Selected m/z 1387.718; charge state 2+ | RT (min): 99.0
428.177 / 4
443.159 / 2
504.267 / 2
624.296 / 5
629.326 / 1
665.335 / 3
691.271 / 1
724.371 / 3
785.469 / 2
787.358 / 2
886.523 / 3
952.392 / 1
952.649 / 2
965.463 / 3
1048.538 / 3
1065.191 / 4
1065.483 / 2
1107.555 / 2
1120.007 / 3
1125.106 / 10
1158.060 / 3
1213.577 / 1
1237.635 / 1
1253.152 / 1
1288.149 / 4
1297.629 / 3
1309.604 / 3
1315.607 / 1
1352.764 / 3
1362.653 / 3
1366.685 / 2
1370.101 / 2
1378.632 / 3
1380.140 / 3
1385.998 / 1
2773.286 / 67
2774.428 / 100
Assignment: ISYYPVSPNYEILMFATDVTPIIK [60%]
Marked peaks: 785.469 y7; 886.523 y8 +T; 624.296 b5; 2774.428 p

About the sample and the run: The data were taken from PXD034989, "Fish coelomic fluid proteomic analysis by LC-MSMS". Enzyme used for proteolysis: trypsin. Spectra were acquired on timsTOF Pro.